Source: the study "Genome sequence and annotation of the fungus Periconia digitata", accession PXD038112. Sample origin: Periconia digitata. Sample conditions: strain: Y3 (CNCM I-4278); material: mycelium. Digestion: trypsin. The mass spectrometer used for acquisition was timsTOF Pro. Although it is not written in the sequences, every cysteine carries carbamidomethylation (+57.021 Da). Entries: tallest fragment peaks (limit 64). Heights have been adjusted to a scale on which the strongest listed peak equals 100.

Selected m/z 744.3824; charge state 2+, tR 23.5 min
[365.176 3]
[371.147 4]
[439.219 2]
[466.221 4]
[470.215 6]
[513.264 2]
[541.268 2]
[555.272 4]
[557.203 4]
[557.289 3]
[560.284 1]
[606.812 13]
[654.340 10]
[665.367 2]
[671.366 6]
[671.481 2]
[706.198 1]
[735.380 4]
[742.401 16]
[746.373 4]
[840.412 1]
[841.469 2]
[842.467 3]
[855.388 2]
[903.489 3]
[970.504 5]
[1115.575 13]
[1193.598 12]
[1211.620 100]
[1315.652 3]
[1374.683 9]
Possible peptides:
  LYPGSEVAIGEQPK: probable, 90%
Modifications: none; Molecular formula: C67H106N16O22; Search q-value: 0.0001; Species: Periconia digitata; Measured neutral mass: 1486.750 Da; Residues whose order the peaks leave open: P3-S5, I9-K14
Marked peaks: 1211.620 y12, 742.401 y7, 1193.598 y12-18, 654.340 y6-17, 1374.683 y13, 671.366 y6, 970.504 y9, 735.380 precursor-18^2, 746.373 b7, 541.268 y5-17, 841.469 y8